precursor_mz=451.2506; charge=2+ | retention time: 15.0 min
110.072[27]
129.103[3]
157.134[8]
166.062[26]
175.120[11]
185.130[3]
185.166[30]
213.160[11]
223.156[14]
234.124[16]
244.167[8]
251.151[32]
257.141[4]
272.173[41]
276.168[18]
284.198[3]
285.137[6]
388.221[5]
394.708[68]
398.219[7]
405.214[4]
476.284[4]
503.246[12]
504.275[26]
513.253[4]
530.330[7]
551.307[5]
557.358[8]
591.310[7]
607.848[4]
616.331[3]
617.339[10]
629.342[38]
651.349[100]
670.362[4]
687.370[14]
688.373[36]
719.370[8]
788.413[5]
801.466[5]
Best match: IHFVETR [99%]
Mods: none
Formula: C41H64N12O11
Mass error: +5.4 ppm
Explained intensity: 50%
Bond coverage: 6 of 6
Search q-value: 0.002
Peaks accounted for: y1 at 175.120 | y2 at 276.168 | y3 at 405.214 | y4 at 504.275 | y5 at 651.349 | y6 at 788.413 | y6^2 at 394.708 | b2 at 251.151 | b3 at 398.219 | a2 at 223.156 | internal HF-28 at 257.141 | internal HF at 285.137 | Imm-H at 110.072

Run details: The study covers Nitratidesulfovibrio vulgaris str. Hildenborough and Methanococcus maripaludis S2. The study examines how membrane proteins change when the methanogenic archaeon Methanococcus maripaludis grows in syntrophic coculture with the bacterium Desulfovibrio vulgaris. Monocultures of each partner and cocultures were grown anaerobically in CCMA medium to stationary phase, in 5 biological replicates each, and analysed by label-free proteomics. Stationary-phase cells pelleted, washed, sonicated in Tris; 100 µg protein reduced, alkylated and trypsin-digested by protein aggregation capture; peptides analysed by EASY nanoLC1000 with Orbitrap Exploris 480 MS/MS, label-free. Experimental condition: material: whole cells; medium: CCMA medium, anaerobic, 37 °C; time: stationary phase. The protease used was trypsin. MS/MS on Orbitrap Exploris 480, fragmentation by HCD.